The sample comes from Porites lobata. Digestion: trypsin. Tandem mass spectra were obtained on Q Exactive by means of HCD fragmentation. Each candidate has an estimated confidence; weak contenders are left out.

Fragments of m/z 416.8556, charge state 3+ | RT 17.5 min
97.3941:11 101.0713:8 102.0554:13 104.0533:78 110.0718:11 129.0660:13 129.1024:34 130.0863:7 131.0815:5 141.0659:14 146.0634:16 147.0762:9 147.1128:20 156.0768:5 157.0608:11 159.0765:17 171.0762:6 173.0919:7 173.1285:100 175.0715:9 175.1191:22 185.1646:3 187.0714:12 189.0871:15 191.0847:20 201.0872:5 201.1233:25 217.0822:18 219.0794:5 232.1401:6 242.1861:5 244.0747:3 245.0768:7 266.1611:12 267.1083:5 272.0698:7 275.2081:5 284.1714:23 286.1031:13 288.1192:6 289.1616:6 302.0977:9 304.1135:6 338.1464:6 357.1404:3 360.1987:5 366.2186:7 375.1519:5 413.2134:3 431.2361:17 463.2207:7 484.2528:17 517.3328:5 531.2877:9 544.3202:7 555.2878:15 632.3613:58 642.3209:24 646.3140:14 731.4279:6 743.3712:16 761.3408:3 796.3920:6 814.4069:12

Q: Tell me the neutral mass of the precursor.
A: 1247.545 Da, which is the difference m/z − 1.00728 multiplied by 3.

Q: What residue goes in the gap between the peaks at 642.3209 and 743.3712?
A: gap=101.0503; residue=threonine (T); residue mass=101.0477

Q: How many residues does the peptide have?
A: Length: 12 residues.

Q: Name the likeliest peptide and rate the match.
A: MSSEATSAAEHK
Chance of being right: 99%

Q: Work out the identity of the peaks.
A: {"147.1128": "y1", "284.1714": "y2", "413.2134": "y3", "484.2528": "y4", "555.2878": "y5", "642.3209": "y6", "743.3712": "y7", "814.4069": "y8", "219.0794": "b2", "129.1024": "y1-H2O", "130.0863": "y1-NH3", "266.1611": "y2-H2O", "796.3920": "y8-H2O", "463.2207": "y9-H2O^2+", "191.0847": "a2", "286.1031": "internal SSE-H2O", "288.1192": "internal SEA", "304.1135": "internal SSE", "338.1464": "internal AEH", "375.1519": "internal SSEA", "102.0554": "Imm-E", "104.0533": "Imm-M", "110.0718": "Imm-H"}

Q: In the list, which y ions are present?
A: y1, y2, y3, y4, y5, y6, y7 and y8.